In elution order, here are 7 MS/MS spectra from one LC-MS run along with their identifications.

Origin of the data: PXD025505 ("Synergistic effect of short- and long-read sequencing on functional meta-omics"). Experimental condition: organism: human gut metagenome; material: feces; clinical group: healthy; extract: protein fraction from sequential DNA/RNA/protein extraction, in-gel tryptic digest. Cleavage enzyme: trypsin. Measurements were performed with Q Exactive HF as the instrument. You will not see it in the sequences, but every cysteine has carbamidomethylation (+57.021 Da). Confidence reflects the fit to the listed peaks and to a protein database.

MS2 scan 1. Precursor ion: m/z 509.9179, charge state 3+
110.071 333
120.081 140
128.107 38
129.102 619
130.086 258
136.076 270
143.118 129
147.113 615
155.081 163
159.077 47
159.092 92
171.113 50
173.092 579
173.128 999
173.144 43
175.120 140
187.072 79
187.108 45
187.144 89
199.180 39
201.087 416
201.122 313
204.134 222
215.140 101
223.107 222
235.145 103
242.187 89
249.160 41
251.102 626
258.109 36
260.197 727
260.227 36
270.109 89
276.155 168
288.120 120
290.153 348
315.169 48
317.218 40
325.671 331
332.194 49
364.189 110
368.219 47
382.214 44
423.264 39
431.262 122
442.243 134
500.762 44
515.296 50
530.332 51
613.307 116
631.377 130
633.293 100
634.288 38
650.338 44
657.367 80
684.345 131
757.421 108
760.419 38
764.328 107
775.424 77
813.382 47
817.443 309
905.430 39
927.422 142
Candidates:
1. TVAESINEAGGHASGK	good
Elemental formula: C62H102N20O25; Calculated monoisotopic mass: 1526.7325 Da; Error: -0.4 ppm
Fragment matches:
110.071 333 immonium H
120.081 140 ?
128.107 38 ?
129.102 619 y1-H2O+
130.086 258 y1-NH3+
136.076 270 ?
143.118 129 ?
147.113 615 y1+
155.081 163 ?
159.077 47 ?
159.092 92 ?
171.113 50 ?
173.092 579 y4-NH3++
173.128 999 a2+
173.144 43 ?
175.120 140 ?
187.072 79 ?
187.108 45 y2-NH3+
187.144 89 ?
199.180 39 ?
201.087 416 ?
201.122 313 b2+
204.134 222 y2+
215.140 101 ?
223.107 222 ?
235.145 103 ?
242.187 89 ?
249.160 41 ?
251.102 626 ?
258.109 36 int. EAG
260.197 727 ?
260.227 36 ?
270.109 89 int. AES-H2O
276.155 168 ?
288.120 120 int. AES
290.153 348 ?
315.169 48 ?
317.218 40 ?
325.671 331 ?
332.194 49 ?
364.189 110 ?
368.219 47 ?
382.214 44 ?
423.264 39 ?
431.262 122 ?
442.243 134 ?
500.762 44 ?
515.296 50 ?
530.332 51 ?
613.307 116 y7+
631.377 130 ?
633.293 100 ?
634.288 38 ?
650.338 44 ?
657.367 80 ?
684.345 131 y8+
757.421 108 ?
760.419 38 ?
764.328 107 ?
775.424 77 ?
813.382 47 y9+
817.443 309 ?
905.430 39 ?
927.422 142 y10+

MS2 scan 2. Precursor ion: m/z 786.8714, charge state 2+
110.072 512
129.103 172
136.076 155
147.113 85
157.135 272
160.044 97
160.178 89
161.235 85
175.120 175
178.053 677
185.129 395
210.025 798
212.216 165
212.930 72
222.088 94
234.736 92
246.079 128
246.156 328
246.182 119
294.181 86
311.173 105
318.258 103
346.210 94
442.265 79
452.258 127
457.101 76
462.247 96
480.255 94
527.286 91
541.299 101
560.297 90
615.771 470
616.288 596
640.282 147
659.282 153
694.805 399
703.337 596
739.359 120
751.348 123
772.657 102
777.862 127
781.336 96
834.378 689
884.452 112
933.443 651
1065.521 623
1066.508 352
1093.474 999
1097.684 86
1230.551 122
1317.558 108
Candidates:
1. AIASHCVMSGPASER	good
Elemental formula: C63H105N21O22S2; Calculated monoisotopic mass: 1571.7184 Da; Error: +6.2 ppm
Fragment matches:
110.072 512 immonium H
129.103 172 ?
136.076 155 ?
147.113 85 ?
157.135 272 a2+
160.044 97 ?
160.178 89 ?
161.235 85 ?
175.120 175 y1+
178.053 677 ?
185.129 395 b2+
210.025 798 ?
212.216 165 ?
212.930 72 ?
222.088 94 ?
234.736 92 ?
246.079 128 ?
246.156 328 ?
246.182 119 ?
294.181 86 ?
311.173 105 ?
318.258 103 ?
346.210 94 ?
442.265 79 ?
452.258 127 a5+
457.101 76 ?
462.247 96 b5-H2O+
480.255 94 b5+
527.286 91 ?
541.299 101 ?
560.297 90 ?
615.771 470 y11++
616.288 596 ?
640.282 147 b6+
659.282 153 y12++
694.805 399 y13++
703.337 596 y7+
739.359 120 b7+
751.348 123 y14++
772.657 102 ?
777.862 127 parent-H2O++
781.336 96 ?
834.378 689 y8+
884.452 112 ?
933.443 651 y9+
1065.521 623 ?
1066.508 352 ?
1093.474 999 y10+
1097.684 86 ?
1230.551 122 y11+
1317.558 108 y12+

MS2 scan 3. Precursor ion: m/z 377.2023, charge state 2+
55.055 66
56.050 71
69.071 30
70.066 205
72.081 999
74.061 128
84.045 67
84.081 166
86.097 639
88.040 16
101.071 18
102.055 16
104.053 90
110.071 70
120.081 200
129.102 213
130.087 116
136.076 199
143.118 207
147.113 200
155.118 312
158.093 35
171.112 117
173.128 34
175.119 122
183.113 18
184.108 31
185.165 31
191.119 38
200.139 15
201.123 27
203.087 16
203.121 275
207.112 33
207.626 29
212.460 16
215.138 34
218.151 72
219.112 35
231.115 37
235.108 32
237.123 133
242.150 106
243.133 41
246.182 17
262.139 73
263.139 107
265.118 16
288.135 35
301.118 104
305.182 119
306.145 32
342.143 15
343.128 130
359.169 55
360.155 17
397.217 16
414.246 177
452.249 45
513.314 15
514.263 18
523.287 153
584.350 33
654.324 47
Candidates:
1. VMAFSAK	firm
Elemental formula: C34H56N8O9S; Calculated monoisotopic mass: 752.3891 Da; Error: +1.3 ppm
Fragment matches:
55.055 66 ?
56.050 71 ?
69.071 30 ?
70.066 205 ?
72.081 999 immonium V
74.061 128 ?
84.045 67 ?
84.081 166 immonium K-NH3
86.097 639 ?
88.040 16 ?
101.071 18 ?
102.055 16 ?
104.053 90 immonium M
110.071 70 ?
120.081 200 immonium F
129.102 213 y1-H2O+
130.087 116 y1-NH3+
136.076 199 ?
143.118 207 ?
147.113 200 y1+
155.118 312 ?
158.093 35 ?
171.112 117 ?
173.128 34 ?
175.119 122 ?
183.113 18 ?
184.108 31 ?
185.165 31 ?
191.119 38 ?
200.139 15 y2-H2O+
201.123 27 y2-NH3+
203.087 16 ?
203.121 275 a2+
207.112 33 ?
207.626 29 ?
212.460 16 ?
215.138 34 ?
218.151 72 y2+
219.112 35 ?
231.115 37 b2+
235.108 32 ?
237.123 133 ?
242.150 106 ?
243.133 41 ?
246.182 17 ?
262.139 73 ?
263.139 107 ?
265.118 16 ?
288.135 35 int. AFS-H2O
301.118 104 ?
305.182 119 y3+
306.145 32 int. AFS
342.143 15 ?
343.128 130 ?
359.169 55 ?
360.155 17 ?
397.217 16 ?
414.246 177 ?
452.249 45 y4+
513.314 15 ?
514.263 18 ?
523.287 153 y5+
584.350 33 ?
654.324 47 y6+

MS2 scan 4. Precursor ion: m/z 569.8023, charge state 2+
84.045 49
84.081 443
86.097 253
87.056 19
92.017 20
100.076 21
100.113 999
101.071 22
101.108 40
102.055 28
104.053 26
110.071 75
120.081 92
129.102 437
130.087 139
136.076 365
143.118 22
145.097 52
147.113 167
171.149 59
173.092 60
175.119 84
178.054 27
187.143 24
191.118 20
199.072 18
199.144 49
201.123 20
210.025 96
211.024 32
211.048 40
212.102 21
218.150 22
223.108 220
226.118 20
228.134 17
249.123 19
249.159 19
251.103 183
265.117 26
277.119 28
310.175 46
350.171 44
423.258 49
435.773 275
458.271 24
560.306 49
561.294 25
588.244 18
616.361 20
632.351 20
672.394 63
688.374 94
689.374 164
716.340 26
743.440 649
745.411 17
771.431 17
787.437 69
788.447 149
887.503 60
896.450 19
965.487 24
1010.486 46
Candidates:
1. KNNMLDLYK	firm
Elemental formula: C50H83N13O15S; Calculated monoisotopic mass: 1137.5852 Da; Error: +4.2 ppm
Fragment matches:
84.045 49 ?
84.081 443 immonium K-NH3
86.097 253 immonium L/I
87.056 19 immonium N
92.017 20 ?
100.076 21 ?
100.113 999 ?
101.071 22 ?
101.108 40 a1+
102.055 28 ?
104.053 26 immonium M
110.071 75 ?
120.081 92 ?
129.102 437 y1-H2O+
130.087 139 y1-NH3+
136.076 365 immonium Y
143.118 22 ?
145.097 52 ?
147.113 167 y1+
171.149 59 ?
173.092 60 ?
175.119 84 ?
178.054 27 ?
187.143 24 ?
191.118 20 ?
199.072 18 ?
199.144 49 ?
201.123 20 ?
210.025 96 ?
211.024 32 ?
211.048 40 ?
212.102 21 ?
218.150 22 ?
223.108 220 ?
226.118 20 b2-NH3+
228.134 17 ?
249.123 19 ?
249.159 19 ?
251.103 183 ?
265.117 26 ?
277.119 28 ?
310.175 46 y2+
350.171 44 ?
423.258 49 y3+
435.773 275 ?
458.271 24 ?
560.306 49 ?
561.294 25 parent-NH3++
588.244 18 ?
616.361 20 ?
632.351 20 ?
672.394 63 ?
688.374 94 ?
689.374 164 ?
716.340 26 b6+
743.440 649 ?
745.411 17 ?
771.431 17 ?
787.437 69 ?
788.447 149 ?
887.503 60 ?
896.450 19 y7+
965.487 24 ?
1010.486 46 y8+

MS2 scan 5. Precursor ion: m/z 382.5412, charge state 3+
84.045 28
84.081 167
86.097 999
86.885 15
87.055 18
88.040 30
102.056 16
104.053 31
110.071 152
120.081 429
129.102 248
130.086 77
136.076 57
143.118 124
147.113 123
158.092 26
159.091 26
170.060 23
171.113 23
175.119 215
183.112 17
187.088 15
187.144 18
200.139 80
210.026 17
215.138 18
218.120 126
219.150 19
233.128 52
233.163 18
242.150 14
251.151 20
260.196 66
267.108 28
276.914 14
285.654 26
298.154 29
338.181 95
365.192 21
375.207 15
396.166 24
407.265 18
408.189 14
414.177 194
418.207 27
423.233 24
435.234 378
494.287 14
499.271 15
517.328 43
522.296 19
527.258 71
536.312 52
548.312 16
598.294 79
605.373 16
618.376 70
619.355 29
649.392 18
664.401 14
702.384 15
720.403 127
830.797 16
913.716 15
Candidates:
1. FEHIALPYR	firm
Elemental formula: C55H80N14O13; Calculated monoisotopic mass: 1144.6029 Da; Error: -1.0 ppm
Fragment matches:
84.045 28 immonium E-H2O
84.081 167 ?
86.097 999 immonium L/I
86.885 15 ?
87.055 18 ?
88.040 30 ?
102.056 16 immonium E
104.053 31 ?
110.071 152 immonium H
120.081 429 immonium F
129.102 248 ?
130.086 77 ?
136.076 57 immonium Y
143.118 124 ?
147.113 123 ?
158.092 26 y1-NH3+
159.091 26 ?
170.060 23 ?
171.113 23 ?
175.119 215 y1+
183.112 17 ?
187.088 15 ?
187.144 18 ?
200.139 80 ?
210.026 17 ?
215.138 18 ?
218.120 126 y3++
219.150 19 ?
233.128 52 ?
233.163 18 ?
242.150 14 ?
251.151 20 int. HI
260.196 66 ?
267.108 28 int. EH
276.914 14 ?
285.654 26 ?
298.154 29 ?
338.181 95 y2+
365.192 21 ?
375.207 15 ?
396.166 24 b3-H2O+
407.265 18 ?
408.189 14 ?
414.177 194 b3+
418.207 27 y3-NH3+
423.233 24 ?
435.234 378 y3+
494.287 14 ?
499.271 15 ?
517.328 43 ?
522.296 19 ?
527.258 71 b4+
536.312 52 ?
548.312 16 y4+
598.294 79 b5+
605.373 16 ?
618.376 70 ?
619.355 29 y5+
649.392 18 ?
664.401 14 ?
702.384 15 ?
720.403 127 ?
830.797 16 ?
913.716 15 ?

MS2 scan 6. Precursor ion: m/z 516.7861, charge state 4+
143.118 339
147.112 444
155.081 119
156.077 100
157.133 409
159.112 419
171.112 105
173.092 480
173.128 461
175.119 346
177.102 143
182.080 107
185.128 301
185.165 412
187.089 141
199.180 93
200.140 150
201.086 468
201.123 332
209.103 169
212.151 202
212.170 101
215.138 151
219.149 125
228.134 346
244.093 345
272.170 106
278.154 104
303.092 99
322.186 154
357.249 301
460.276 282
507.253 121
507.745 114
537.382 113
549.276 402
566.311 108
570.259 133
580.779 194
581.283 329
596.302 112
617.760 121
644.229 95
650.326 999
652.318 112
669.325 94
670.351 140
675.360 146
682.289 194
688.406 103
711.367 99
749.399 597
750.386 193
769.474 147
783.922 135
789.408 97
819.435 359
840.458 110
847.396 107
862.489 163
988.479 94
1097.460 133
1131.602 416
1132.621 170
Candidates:
1. AEALINIAHPDFRDQLIK	good
Elemental formula: C93H150N26O27; Calculated monoisotopic mass: 2063.1164 Da; Error: -0.5 ppm
Fragment matches:
143.118 339 ?
147.112 444 y1+
155.081 119 ?
156.077 100 ?
157.133 409 ?
159.112 419 ?
171.112 105 ?
173.092 480 a2+
173.128 461 ?
175.119 346 ?
177.102 143 ?
182.080 107 ?
185.128 301 ?
185.165 412 ?
187.089 141 ?
199.180 93 ?
200.140 150 ?
201.086 468 b2+
201.123 332 ?
209.103 169 ?
212.151 202 ?
212.170 101 ?
215.138 151 ?
219.149 125 ?
228.134 346 ?
244.093 345 ?
272.170 106 ?
278.154 104 ?
303.092 99 ?
322.186 154 ?
357.249 301 ?
460.276 282 y7++
507.253 121 ?
507.745 114 ?
537.382 113 ?
549.276 402 ?
566.311 108 y9++
570.259 133 ?
580.779 194 ?
581.283 329 ?
596.302 112 ?
617.760 121 ?
644.229 95 ?
650.326 999 ?
652.318 112 ?
669.325 94 ?
670.351 140 y11++
675.360 146 ?
682.289 194 ?
688.406 103 ?
711.367 99 ?
749.399 597 ?
750.386 193 ?
769.474 147 ?
783.922 135 y13++
789.408 97 ?
819.435 359 ?
840.458 110 y14++
847.396 107 ?
862.489 163 ?
988.479 94 ?
1097.460 133 ?
1131.602 416 y9+
1132.621 170 ?

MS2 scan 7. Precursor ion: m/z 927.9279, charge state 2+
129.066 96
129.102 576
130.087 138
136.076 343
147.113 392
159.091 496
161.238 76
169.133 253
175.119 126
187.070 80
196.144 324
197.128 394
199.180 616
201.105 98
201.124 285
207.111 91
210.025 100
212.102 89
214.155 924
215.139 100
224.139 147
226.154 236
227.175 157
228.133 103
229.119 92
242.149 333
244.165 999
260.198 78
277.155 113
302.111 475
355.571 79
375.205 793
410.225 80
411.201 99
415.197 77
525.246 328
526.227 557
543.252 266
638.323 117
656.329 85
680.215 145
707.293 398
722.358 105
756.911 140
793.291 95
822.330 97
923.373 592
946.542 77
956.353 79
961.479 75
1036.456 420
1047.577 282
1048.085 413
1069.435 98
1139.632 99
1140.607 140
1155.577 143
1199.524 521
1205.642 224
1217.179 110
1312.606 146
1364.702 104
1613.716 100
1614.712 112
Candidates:
1. QIWDLYITDSTCDPK	good
Elemental formula: C82H123N19O28S; Calculated monoisotopic mass: 1853.8506 Da; Error: -5.0 ppm
Fragment matches:
129.066 96 ?
129.102 576 y1-H2O+
130.087 138 y1-NH3+
136.076 343 immonium Y
147.113 392 y1+
159.091 496 immonium W
161.238 76 ?
169.133 253 ?
175.119 126 ?
187.070 80 ?
196.144 324 ?
197.128 394 int. IT-H2O
199.180 616 ?
201.105 98 ?
201.124 285 int. DL-CO
207.111 91 ?
210.025 100 ?
212.102 89 ?
214.155 924 a2+
215.139 100 int. IT
224.139 147 b2-H2O+
226.154 236 y2-H2O+
227.175 157 ?
228.133 103 ?
229.119 92 int. DL
242.149 333 b2+
244.165 999 y2+
260.198 78 ?
277.155 113 int. LY
302.111 475 int. WD
355.571 79 ?
375.205 793 ?
410.225 80 ?
411.201 99 b3-NH3+
415.197 77 int. IWD
525.246 328 b4-H2O+
526.227 557 b4-NH3+
543.252 266 b4+
638.323 117 b5-H2O+
656.329 85 b5+
680.215 145 ?
707.293 398 y6+
722.358 105 ?
756.911 140 ?
793.291 95 ?
822.330 97 y7+
923.373 592 y8+
946.542 77 ?
956.353 79 ?
961.479 75 ?
1036.456 420 y9+
1047.577 282 ?
1048.085 413 ?
1069.435 98 ?
1139.632 99 ?
1140.607 140 ?
1155.577 143 ?
1199.524 521 y10+
1205.642 224 ?
1217.179 110 ?
1312.606 146 y11+
1364.702 104 ?
1613.716 100 y13+
1614.712 112 y13+ 13C